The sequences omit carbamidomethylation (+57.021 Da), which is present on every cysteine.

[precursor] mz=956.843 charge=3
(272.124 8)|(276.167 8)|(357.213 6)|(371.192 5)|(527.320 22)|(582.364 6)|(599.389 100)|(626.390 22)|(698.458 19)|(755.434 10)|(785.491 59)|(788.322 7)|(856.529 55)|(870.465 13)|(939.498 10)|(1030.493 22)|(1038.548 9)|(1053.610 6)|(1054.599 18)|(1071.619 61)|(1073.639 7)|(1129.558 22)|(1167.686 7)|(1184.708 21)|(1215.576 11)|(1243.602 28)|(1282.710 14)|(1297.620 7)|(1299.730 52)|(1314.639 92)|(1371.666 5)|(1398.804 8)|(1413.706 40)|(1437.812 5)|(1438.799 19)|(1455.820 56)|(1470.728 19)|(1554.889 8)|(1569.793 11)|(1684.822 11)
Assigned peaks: [(276.167, "y2"), (599.389, "y5"), (698.458, "y6"), (785.491, "y7"), (856.529, "y8"), (1071.619, "y10"), (1184.708, "y11"), (1299.730, "y12"), (1398.804, "y13"), (1455.820, "y14"), (1554.889, "y15"), (357.213, "b3"), (527.320, "b5"), (626.390, "b6"), (755.434, "b7"), (870.465, "b8"), (1030.493, "b9"), (1129.558, "b10"), (1243.602, "b11"), (1314.639, "b12"), (1413.706, "b13"), (1470.728, "b14"), (1569.793, "b15"), (1684.822, "b16"), (582.364, "y5-NH3"), (1053.610, "y10-H2O"), (1054.599, "y10-NH3"), (1167.686, "y11-NH3"), (1282.710, "y12-NH3"), (1437.812, "y14-H2O"), (1438.799, "y14-NH3"), (1297.620, "b12-NH3"), (272.124, "internal GVD"), (371.192, "internal VGVD")]
Likeliest peptide: KLDAVVEDCVNAVGVDLNTASVPLLTR [secure, 99%]
Bond coverage: 19 of 26
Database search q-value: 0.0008

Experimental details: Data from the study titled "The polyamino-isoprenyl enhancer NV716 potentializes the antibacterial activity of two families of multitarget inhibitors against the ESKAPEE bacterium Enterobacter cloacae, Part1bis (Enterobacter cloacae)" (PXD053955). Organism(s): Enterobacter cloacae. Experimental condition: strain: ATCC 23355; material: cell lysate; extract: streptavidin enrichment of click-labelled proteins. Proteins were proteolysed with trypsin. Instrument: Q Exactive Plus. The peak lists were processed by MaxQuant, which moves fragments of known charge to their 1+ m/z.